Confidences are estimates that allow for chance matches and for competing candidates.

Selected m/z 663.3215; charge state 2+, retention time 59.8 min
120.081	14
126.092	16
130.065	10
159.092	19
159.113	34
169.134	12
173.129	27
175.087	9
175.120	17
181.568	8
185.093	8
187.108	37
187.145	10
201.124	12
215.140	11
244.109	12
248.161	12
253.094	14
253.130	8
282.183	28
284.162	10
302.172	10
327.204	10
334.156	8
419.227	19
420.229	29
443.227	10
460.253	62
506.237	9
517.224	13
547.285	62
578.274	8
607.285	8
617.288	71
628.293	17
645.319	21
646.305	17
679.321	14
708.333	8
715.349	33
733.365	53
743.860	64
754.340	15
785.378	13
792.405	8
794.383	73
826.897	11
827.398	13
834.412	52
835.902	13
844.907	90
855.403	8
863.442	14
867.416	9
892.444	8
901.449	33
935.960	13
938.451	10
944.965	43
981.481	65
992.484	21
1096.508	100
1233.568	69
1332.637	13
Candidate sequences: {"FWEALTGVC(+57.02)SR": 0.90}
Precursor error: +3.8 ppm | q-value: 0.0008 | Protein match: Target of rapamycin complex subunit LST8 (LST8, P41318) | Protein positions: 16-26 | Taxon: Saccharomyces cerevisiae | Order not shown by the fragments: F1-W2, G7-S10
Interpreted peaks:
| m/z | ion |
|---|---|
| 992.484 | y9 |
| 159.092 | W immonium |
| 175.120 | y1 |
| 679.321 | y6 |
| 863.442 | y8 |
| 120.081 | F immonium |
| 334.156 | b2 |
| 792.405 | y7 |
| 578.274 | y5 |

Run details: Species: Saccharomyces cerevisiae. The sample: material: cells; medium: medium lacking leucine and uracil. The digest was prepared with trypsin. Mass spectrometer: Orbitrap Eclipse. Fragmentation method: HCD.